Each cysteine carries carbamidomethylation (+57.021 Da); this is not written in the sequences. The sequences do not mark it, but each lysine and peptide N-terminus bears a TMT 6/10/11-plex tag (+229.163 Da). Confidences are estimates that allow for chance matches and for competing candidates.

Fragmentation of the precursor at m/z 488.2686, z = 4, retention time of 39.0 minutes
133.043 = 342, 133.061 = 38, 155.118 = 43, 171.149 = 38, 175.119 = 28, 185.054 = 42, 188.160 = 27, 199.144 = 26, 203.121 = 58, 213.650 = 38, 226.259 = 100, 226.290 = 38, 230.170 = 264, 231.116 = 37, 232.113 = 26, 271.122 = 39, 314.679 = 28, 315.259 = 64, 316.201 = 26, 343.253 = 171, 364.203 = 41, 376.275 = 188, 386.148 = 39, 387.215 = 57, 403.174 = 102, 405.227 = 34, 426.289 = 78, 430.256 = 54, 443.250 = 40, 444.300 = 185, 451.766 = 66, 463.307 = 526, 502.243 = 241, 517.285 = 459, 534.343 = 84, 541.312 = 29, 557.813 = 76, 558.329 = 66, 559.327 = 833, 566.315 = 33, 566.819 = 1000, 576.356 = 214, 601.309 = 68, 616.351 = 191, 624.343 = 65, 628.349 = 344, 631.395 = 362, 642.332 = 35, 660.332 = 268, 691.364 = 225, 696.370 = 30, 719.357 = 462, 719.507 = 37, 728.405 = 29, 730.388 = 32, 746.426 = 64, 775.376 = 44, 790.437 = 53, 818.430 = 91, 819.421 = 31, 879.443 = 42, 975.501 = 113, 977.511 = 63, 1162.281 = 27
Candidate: LTDCVVMRDPASK (confidence 0.99)
Mods: only the fixed ones
Elemental formula: C77[13C]8H146N20[15N]2O25S2
Calculated mass: 1949.0480 Da
Intensity explained: 78%
Organism: Homo sapiens
Measured neutral mass: 1949.045 Da
Fragment annotation:
376.275 y1
463.307 y2
534.343 y3
631.395 y4
316.201 y4^2+
746.426 y5
451.766 y6^2+
517.285 y7^2+
566.819 y8^2+
616.351 y9^2+
696.370 y10^2+
343.253 b1
444.300 b2
559.327 b3
719.357 b4
818.430 b5
660.332 b9^2+
728.405 y5-H2O
443.250 y6-NH3^2+
557.813 y8-H2O^2+
426.289 b2-H2O
541.312 b3-H2O
315.259 a1
691.364 a4
171.149 int(VV-CO)
199.144 int(VV)
203.121 int(VM-CO)
231.116 int(VM)
387.215 int(VMR)
403.174 int(MRD)
502.243 int(VMRD)
133.043 immonium C(cam)
230.170 intact tag

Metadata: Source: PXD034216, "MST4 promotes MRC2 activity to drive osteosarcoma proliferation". The origin of the sample is Homo sapiens. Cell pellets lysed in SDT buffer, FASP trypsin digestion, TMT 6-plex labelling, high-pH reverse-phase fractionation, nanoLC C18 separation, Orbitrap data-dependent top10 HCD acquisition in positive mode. Experimental condition: strain: SaOS-2; material: osteosarcoma cells; tmt mix: MST4 overexpression and empty vector control, three replicates each. Peptides were generated by digestion with trypsin. The mass spectrometer used was Orbitrap Fusion, with HCD as the fragmentation method.